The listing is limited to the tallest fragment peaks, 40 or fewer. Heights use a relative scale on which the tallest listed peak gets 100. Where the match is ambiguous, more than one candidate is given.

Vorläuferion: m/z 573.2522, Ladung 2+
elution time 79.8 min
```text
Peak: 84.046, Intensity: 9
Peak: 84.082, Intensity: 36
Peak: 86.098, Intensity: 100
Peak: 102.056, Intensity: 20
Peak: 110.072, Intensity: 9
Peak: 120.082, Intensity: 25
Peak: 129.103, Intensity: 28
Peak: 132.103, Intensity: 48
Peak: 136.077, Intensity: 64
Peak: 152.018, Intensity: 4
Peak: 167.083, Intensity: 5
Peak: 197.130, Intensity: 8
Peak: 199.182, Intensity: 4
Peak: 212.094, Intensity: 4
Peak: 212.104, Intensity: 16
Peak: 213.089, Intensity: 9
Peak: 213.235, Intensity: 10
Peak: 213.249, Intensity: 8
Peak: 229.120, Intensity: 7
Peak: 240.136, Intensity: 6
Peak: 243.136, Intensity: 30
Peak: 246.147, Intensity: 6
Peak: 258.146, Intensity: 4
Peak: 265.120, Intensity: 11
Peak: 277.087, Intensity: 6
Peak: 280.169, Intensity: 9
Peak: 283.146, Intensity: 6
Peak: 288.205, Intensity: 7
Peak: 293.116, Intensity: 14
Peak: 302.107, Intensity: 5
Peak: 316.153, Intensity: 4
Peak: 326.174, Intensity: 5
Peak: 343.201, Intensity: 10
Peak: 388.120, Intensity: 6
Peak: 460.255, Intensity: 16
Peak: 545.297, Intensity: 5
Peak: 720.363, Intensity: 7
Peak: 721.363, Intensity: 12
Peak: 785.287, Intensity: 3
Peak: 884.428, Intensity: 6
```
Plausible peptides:
- YEEM(+15.99)FSPNI (prob. 99%)
Mods: oxidation on M4
Molecular formula: C51H72N10O18S
Calculated mass: 1144.4747 Da
Measured neutral mass: 1144.490 Da
Peak identities: y1 = 132.103, y2 = 246.147, y3 = 343.201, b2 = 293.116, y2-NH3 = 229.120, y3-NH3 = 326.174, b6-H2O = 785.287, a2 = 265.120, internal PN = 212.104, internal EM(+15.99) = 277.087, immonium E-H2O = 84.046, immonium L/I = 86.098, immonium E = 102.056, immonium F = 120.082, immonium Y = 136.077

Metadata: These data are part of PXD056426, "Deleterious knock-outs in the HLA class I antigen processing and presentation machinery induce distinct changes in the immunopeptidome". The sample analysed here came from Homo sapiens. Experimental condition: strain: HAP1; material: cultured cells; extract: HLA class I immunopeptides (W6/32 immunoprecipitation). Take into account that no protease digestion was applied to these peptides. The peptide ions were fragmented by HCD; the mass spectrometer was Q Exactive HF.